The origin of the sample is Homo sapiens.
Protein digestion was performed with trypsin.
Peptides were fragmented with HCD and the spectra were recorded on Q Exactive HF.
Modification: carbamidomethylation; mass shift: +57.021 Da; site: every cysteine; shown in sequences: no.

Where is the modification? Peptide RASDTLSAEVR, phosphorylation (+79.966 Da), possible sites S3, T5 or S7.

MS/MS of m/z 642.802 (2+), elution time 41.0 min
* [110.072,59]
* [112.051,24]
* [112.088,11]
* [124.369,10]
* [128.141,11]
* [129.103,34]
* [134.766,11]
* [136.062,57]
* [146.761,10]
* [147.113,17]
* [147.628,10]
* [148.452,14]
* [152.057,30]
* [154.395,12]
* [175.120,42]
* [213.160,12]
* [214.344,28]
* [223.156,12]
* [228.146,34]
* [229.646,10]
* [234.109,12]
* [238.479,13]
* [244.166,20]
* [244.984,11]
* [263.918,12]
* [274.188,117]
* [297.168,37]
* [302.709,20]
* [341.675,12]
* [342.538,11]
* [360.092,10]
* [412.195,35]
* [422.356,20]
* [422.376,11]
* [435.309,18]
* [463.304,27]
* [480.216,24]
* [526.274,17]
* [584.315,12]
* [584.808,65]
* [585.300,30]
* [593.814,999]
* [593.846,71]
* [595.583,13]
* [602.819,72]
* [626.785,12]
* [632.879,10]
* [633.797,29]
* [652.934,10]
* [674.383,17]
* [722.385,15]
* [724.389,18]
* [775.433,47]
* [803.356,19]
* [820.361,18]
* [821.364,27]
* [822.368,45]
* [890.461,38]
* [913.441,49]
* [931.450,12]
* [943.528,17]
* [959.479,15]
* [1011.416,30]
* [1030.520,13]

The site turns out to be S3: RAS[+79.9663]DTLSAEVR. Localization to S3 is in line with y7 at 775.433 and y8 at 890.461; localization to T5 is not. What is seen for y6 at 674.383, y7 at 775.433 and y8 at 890.461 fits S3 and does not fit S7.

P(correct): 99%
Marked peaks: y1 (175.12), y2 (274.19), y6 (674.38), y7 (775.43), y8 (890.46), b2 (228.15), b9 (1011.42), y9-H3PO4 (959.48), y10-H3PO4 (1030.52), b3-H3PO4 (297.17), b4-H3PO4 (412.20), b9-H3PO4 (913.44), prec-H3PO4++ (593.81), prec-H2O++ (633.80), R-NH3 immonium (112.09)